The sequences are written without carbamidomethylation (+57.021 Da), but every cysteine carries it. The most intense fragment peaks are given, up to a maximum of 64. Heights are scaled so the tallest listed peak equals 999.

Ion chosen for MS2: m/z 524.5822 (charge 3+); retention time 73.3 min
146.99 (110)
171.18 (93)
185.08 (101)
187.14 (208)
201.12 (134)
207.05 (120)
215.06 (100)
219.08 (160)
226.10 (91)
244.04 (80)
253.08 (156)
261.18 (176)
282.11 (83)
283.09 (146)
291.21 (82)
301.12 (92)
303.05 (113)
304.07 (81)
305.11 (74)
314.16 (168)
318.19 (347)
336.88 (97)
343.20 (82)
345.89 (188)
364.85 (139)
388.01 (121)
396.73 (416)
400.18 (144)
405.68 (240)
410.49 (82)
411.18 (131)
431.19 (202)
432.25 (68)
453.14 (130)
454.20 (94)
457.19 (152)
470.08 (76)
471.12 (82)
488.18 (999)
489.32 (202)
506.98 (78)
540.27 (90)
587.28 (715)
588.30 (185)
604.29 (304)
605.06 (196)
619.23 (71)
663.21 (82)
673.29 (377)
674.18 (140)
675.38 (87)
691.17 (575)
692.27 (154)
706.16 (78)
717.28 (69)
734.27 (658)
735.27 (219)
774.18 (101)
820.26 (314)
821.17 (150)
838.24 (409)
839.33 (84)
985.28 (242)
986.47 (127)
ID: DHFGM[Oxidation]SFFVGLGNK (99%)
Mods: oxidation on M5
Monoisotopic mass: 1570.7238 Da
Intensity explained: 60%
Cleavages seen: 12 of 13
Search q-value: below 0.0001
Source protein: CoA binding domain protein (HMPREF0389_00226, D6GRM0)
Position in protein: 184-197
Organism: Filifactor alocis
Neutral mass: 1570.725 Da
Stretches of unproven order: D1-H2
Identified fragments: y1 at 146.99, y2 at 261.18, y3 at 318.19, y4 at 431.19, y5 at 488.18, y6 at 587.28, y7 at 734.27, b2 at 253.08, b3 at 400.18, b4 at 457.19, b5 at 604.29, b6 at 691.17, b7 at 838.24, b8 at 985.28, y2-NH3 at 244.04, y3-NH3 at 301.12, y5-H2O at 470.08, y7-NH3 at 717.28, b7-H2O at 820.26, a6 at 663.21, y4 M+1 at 432.25, y5 M+1 at 489.32, y6 M+1 at 588.30, b6 M+1 at 692.27, y7 M+1 at 735.27, b7-H2O M+1 at 821.17, b7 M+1 at 839.33, b8 M+1 at 986.47

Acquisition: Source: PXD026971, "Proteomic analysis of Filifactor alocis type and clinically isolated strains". Taxonomy: Filifactor alocis. Recorded for this sample: material: cells; medium: fastidious anaerobe agar; time: 3 days; extract: tryptic digest (PreOmics iST). The protein sample was treated with trypsin for digestion. Instrument: Orbitrap Fusion, HCD. MS2 resolution: low (0.5 m/z tolerance).